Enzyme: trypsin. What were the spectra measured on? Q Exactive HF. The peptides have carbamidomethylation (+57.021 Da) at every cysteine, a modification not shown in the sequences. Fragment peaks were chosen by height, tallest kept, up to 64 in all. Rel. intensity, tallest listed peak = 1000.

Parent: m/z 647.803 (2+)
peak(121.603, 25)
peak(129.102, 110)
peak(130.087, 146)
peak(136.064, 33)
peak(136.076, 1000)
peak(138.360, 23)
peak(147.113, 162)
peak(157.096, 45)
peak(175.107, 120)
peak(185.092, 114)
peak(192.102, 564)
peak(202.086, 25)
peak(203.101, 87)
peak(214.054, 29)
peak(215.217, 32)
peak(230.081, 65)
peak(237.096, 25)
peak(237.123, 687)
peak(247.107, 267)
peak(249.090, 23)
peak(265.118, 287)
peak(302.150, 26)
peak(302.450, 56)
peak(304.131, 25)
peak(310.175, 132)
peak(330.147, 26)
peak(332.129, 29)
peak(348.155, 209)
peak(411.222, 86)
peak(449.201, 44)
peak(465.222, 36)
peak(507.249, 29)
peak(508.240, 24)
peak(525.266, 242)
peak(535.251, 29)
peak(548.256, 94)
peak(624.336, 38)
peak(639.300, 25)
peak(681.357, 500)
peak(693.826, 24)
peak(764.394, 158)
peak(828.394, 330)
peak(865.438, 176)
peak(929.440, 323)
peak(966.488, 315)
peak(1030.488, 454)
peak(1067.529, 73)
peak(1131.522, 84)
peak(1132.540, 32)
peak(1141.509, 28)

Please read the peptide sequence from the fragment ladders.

Precursor m/z 647.803, charge 2+, neutral mass 1293.591 Da.

y ladder (C-terminus first), start = water + proton (19.018):
y1 147.113: +128.095 = K
y2 310.175: +163.062 = Y
y3 411.222: +101.047 = T
y4 525.266: +114.044 = N
y5 624.336: +99.070 = V
y6 681.357: +57.021 = G
y7 828.394: +147.037 = M(+15.99)
y8 929.440: +101.046 = T
y9 1030.488: +101.048 = T
Between the last y ion and the whole peptide (MH+): 264.11 = a gap, perhaps T + Y

That gives <gap 264.11>TTM(ox)GVNTYK; these steps do not settle the rest.

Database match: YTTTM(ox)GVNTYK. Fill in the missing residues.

YT weighs 264.111, for the gap of 264.11.
The peptide's calculated mass is 1293.591 Da.

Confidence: 99%
Peak annotations:
mz,ion
129.10,y1-H2O
130.09,y1-NH3
136.08,immonium Y
147.11,y1
157.10,internal GV
175.11,internal TT-CO
185.09,internal TT-H2O
203.10,internal TT
237.12,a2
247.11,b2-H2O
249.09,internal TM(ox)
265.12,b2
304.13,internal M(ox)GV
310.18,y2
348.16,b3-H2O
411.22,y3
449.20,b4-H2O
465.22,y8++
508.24,y4-NH3
525.27,y4
624.34,y5
681.36,y6
764.39,y7-CH4SO
828.39,y7
865.44,y8-CH4SO
929.44,y8
966.49,y9-CH4SO
1030.49,y9
1067.53,y10-CH4SO